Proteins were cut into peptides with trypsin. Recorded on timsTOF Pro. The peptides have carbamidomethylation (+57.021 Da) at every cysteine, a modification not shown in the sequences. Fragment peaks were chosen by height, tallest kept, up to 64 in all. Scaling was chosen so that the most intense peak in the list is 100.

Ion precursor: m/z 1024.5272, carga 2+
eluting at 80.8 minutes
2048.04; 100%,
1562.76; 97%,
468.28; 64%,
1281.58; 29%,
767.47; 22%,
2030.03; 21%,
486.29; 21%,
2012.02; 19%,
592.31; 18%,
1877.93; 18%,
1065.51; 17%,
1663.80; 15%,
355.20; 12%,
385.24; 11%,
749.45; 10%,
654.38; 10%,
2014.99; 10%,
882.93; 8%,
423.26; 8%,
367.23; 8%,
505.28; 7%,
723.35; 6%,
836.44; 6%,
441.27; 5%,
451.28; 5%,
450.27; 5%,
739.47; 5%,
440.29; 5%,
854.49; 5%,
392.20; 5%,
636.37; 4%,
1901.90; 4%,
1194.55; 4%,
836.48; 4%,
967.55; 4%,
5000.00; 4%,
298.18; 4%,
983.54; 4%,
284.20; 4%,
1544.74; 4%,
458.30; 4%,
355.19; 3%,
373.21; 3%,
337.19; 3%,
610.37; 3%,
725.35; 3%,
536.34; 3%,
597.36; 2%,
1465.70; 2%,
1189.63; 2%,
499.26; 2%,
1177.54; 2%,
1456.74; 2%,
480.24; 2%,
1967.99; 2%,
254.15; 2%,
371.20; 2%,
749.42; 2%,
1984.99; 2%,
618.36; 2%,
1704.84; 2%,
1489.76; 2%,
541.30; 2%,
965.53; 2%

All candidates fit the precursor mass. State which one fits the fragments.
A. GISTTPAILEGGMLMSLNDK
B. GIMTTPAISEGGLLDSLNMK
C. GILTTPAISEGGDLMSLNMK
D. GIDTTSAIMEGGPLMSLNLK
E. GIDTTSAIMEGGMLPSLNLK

C fits best. A count of matched b and y ions gives 6 for A, 6 for B, 21 for C, 2 for D and 2 for E.

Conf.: 99%
Peak identities:
284.20	b3
367.23	b4-H2O
385.24	b4
392.20	y3
458.30	a5
468.28	b5-H2O
486.29	b5
505.28	y4
592.31	y5
636.37	b7-H2O
654.38	b7
723.35	y6
739.47	a8
749.45	b8-H2O
767.47	b8
836.44	y7
836.48	b9-H2O
854.49	b9
882.93	y17^2
965.53	b10-H2O
983.54	b10
1065.51	y10
1194.55	y11
1281.58	y12
1456.74	b15
1465.70	y14
1544.74	y15-H2O
1562.76	y15
1663.80	y16
1877.93	y18
2048.04	precursor